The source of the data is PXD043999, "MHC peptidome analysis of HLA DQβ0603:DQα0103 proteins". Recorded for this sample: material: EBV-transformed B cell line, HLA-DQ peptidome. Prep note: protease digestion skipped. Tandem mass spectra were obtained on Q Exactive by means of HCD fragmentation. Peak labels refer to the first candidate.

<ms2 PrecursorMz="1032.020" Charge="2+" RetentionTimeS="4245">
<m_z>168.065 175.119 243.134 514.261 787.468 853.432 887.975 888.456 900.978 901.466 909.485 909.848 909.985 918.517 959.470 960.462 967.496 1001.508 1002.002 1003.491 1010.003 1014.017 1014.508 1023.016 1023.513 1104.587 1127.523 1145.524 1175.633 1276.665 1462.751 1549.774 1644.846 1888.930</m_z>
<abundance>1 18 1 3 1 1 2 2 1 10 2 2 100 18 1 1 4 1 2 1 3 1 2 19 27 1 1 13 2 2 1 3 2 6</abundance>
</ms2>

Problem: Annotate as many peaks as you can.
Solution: 175.12 = y1 +R | 787.47 = y7 | 918.52 = y8 +M | 1104.59 = y10 +AD | 1175.63 = y11 +A | 1276.67 = y12 +T | 1462.75 = y13 +W | 1549.77 = y14 +S | 853.43 = y15²⁺ +R | 909.99 = y16²⁺ +L | 967.50 = y17²⁺ +D | 514.26 = b4 | 959.47 = b8 | 1145.52 = b10 +AD | 1888.93 = b17 | 900.98 = y16-H2O²⁺ | 901.47 = y16-NH3²⁺ | 1127.52 = b10-H2O | 1023.02 = precursor-H2O²⁺ | 1023.51 = precursor-NH3²⁺

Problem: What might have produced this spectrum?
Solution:
#1 EDLRSWTAADMAAQITKR | confident, 99%

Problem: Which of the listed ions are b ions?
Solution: b4, b8, b10 and b17.